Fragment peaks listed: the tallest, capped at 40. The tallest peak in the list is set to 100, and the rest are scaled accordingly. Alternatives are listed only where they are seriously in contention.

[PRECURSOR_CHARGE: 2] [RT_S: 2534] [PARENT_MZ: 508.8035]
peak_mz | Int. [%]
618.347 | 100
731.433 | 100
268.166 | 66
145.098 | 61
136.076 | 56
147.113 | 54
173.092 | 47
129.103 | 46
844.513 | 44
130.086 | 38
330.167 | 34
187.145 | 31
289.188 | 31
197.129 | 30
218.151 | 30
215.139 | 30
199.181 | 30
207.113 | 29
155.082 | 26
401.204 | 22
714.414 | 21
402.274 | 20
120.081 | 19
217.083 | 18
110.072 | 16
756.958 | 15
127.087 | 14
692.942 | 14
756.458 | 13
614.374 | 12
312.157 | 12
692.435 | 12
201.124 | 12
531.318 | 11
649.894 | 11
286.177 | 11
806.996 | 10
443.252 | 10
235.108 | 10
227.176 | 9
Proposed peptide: ATLLSELAAK
Reliability: almost certain, 99%
PTMs: none
Calculated monoisotopic mass: 1015.5914 Da
Precursor mass error: +1.1 ppm
Explained intensity: 79%
Backbone bonds with an ion: 8 of 9
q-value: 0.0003
Measured neutral mass: 1015.592 Da
Order not shown by the fragments: A1-T2
What each peak is: [(129.103, "y1-H2O"), (130.086, "y1-NH3"), (145.098, "a2"), (147.113, "y1"), (155.082, "b2-H2O"), (173.092, "b2"), (187.145, "internal TL-CO"), (197.129, "internal TL-H2O"), (199.181, "internal LL-CO"), (201.124, "y2-NH3"), (215.139, "internal TL"), (217.083, "internal SE"), (218.151, "y2"), (227.176, "internal LL"), (268.166, "b3-H2O"), (286.177, "b3"), (289.188, "y3"), (312.157, "internal LSE-H2O"), (330.167, "internal LSE"), (401.204, "internal SELA"), (402.274, "y4"), (443.252, "internal LLSE"), (531.318, "y5"), (618.347, "y6"), (731.433, "y7"), (844.513, "y8")]

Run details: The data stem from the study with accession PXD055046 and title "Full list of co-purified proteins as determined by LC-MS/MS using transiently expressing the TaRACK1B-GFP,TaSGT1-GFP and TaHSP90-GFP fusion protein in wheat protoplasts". Sample organism: Triticum aestivum. Protoplasts harvested 16 h after transfection, lysed, immunoprecipitated on beads, glycine elution; SDS lysis, overnight trypsin digestion, C18 desalting; nanoLC (Easy nLC) Q Exactive LC-MS/MS, data-dependent acquisition. Recorded for this sample: material: protoplasts; genotype: transient expression of TaSGT1-GFP; treatment: bait TaSGT1-GFP; time: 16 h after transfection; extract: immunoprecipitation eluate. The protease used was trypsin. Which fragmentation method? HCD.